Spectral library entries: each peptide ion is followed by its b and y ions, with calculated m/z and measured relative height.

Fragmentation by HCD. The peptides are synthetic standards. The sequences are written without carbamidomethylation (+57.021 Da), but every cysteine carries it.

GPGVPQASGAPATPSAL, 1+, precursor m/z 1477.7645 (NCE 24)
[311.171, 1] b4
[387.224, 6] y4
[488.271, 2] y5
[536.283, 3] b6
[607.320, 9] b7
[656.361, 32] y7
[694.352, 12] b8
[727.398, 6] y8
[751.373, 8] b9
[784.420, 6] y9
[822.410, 100] b10
[871.452, 10] y10
[919.463, 3] b11
[942.489, 7] y11
[990.500, 18] b12
[1070.548, 1] y12
[1091.548, 89] b13
[1167.600, 94] y13
[1188.601, 1] b14
[1266.669, 2] y14
[1275.633, 7] b15
[1323.690, 9] y15
[1346.670, 19] b16
[1420.743, 2] y16

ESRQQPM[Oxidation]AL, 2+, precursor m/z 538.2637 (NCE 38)
[132.102, 32] y1
[203.139, 19] y2
[315.154, 16] b5++
[350.174, 10] y3
[363.680, 18] b6++
[373.183, 16] b3
[447.227, 14] y4
[501.242, 26] b4
[629.300, 100] b5
[873.388, 18] b7

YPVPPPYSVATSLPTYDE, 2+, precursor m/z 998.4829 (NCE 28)
[148.060, 3] y1
[261.123, 5] b2
[263.087, 7] y2
[360.192, 5] b3
[426.151, 13] y3
[624.251, 100] y5
[737.335, 9] y6
[814.413, 4] b7
[901.445, 3] b8
[1000.514, 7] b9
[1071.551, 5] b10
[1172.599, 5] b11
[1259.631, 9] b12
[1372.715, 41] b13
[1570.815, 3] b15

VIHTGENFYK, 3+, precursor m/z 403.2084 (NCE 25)
[147.113, 28] y1
[175.613, 1] b3++
[213.160, 3] b2
[226.137, 2] b4++
[229.126, 8] y3++
[254.648, 2] b5++
[286.147, 4] y4++
[310.176, 43] y2
[319.169, 11] b6++
[350.219, 17] b3
[350.669, 1] y5++
[376.190, 7] b7++
[379.179, 1] y6++
[429.703, 3] y7++
[449.725, 1] b8++
[451.266, 4] b4
[457.245, 32] y3
[498.233, 69] y8++
[508.288, 9] b5
[554.775, 100] y9++
[571.287, 30] y4
[637.330, 20] b6
[700.330, 5] y5
[751.373, 16] b7
[757.352, 12] y6
[858.399, 34] y7
[898.442, 4] b8
[995.458, 1] y8

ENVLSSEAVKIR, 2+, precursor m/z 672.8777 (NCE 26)
[175.119, 8] y1
[244.093, 41] b2
[288.203, 6] y2
[343.161, 54] b3
[416.298, 12] y3
[445.259, 5] y8++
[456.245, 10] b4
[501.801, 17] y9++
[515.366, 7] y4
[543.277, 8] b5
[551.335, 21] y10++
[586.404, 13] y5
[608.356, 11] y11++
[715.446, 12] y6
[759.352, 1] b7
[802.478, 39] y7
[830.389, 3] b8
[889.510, 100] y8
[929.457, 3] b9
[1002.594, 67] y9
[1101.663, 10] y10
[1170.636, 3] b11

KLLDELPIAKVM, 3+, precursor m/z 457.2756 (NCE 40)
[150.058, 38] y1
[242.186, 16] b2
[249.127, 28] y2
[329.701, 81] y6++
[355.270, 56] b3
[377.222, 51] y3
[448.259, 72] y4
[470.297, 46] b4
[561.343, 29] y5
[561.350, 29] b10++
[599.340, 100] b5
[658.396, 35] y6
[712.424, 37] b6

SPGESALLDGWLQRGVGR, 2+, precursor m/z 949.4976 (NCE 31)
[175.119, 8] y1
[185.092, 2] b2
[232.140, 3] y2
[242.114, 2] b3
[331.209, 1] y3
[371.156, 10] b4
[388.230, 10] y4
[458.188, 2] b5
[514.791, 78] y9++
[529.225, 8] b6
[544.331, 1] y5
[572.305, 2] y10++
[642.309, 14] b7
[685.389, 5] y12++
[720.907, 6] y13++
[755.393, 8] b8
[764.423, 29] y14++
[828.944, 2] y15++
[833.931, 1] b16++
[857.455, 37] y16++
[870.420, 57] b9
[905.982, 4] y17++
[1028.575, 100] y9
[1143.602, 3] y10
[1256.686, 4] y11
[1510.765, 5] b14

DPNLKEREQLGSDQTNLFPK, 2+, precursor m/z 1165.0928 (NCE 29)
[147.113, 3] y1
[213.087, 2] b2
[244.166, 31] y2
[327.130, 6] b3
[391.234, 16] y3
[440.214, 6] b4
[504.318, 3] y4
[618.361, 3] y5
[697.352, 3] b6
[719.409, 2] y6
[805.892, 2] b14++
[847.467, 9] y7
[853.453, 2] b7
[856.416, 5] b15++
[913.437, 13] b16++
[969.979, 18] b17++
[982.495, 2] b8
[1043.514, 24] b18++
[1059.053, 2] y18++
[1107.579, 100] y19++
[1110.554, 2] b9
[1223.638, 3] b10
[1367.691, 3] b12
[1482.718, 3] b13